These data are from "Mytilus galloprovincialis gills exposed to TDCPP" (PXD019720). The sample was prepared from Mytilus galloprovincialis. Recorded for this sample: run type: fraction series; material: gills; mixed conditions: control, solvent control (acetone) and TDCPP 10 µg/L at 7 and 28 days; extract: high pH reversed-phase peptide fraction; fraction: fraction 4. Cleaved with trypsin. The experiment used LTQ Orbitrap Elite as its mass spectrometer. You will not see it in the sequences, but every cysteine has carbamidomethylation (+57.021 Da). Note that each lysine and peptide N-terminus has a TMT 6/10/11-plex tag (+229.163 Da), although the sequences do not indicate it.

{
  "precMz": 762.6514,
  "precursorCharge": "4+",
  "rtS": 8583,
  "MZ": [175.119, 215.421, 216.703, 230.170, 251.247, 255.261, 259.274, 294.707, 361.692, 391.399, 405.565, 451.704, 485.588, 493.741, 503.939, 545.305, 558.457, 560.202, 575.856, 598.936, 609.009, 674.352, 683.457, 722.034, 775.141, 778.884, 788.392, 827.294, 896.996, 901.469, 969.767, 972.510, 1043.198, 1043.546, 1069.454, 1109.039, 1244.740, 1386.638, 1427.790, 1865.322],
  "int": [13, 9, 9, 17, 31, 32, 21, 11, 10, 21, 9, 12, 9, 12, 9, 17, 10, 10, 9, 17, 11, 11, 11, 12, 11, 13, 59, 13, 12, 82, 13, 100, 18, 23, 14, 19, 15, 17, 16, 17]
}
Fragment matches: y1 = 175.119; cleaved tag = 230.170; y4 = 545.305; y5 = 674.352; y6 = 788.392; y7 = 901.469; y8 = 972.510; y9 = 1043.546; y12 = 1386.638
Best candidate: DKVQSLNMSLSDNNAALNELQER [fairly high, 90%]
Modified residues: only the fixed ones
Formula: C121[13C]8H217N35[15N]2O45S
Calculated mass: 3046.5759 Da
Error: +0.2 ppm
Share of listed intensity explained: 44%
Bond coverage: 8 of 22
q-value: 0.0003
From protein: Rootletin (MGAL_10B000947, A0A8B6DRF6)
Residues: 55-77
Protein's organism: Mytilus galloprovincialis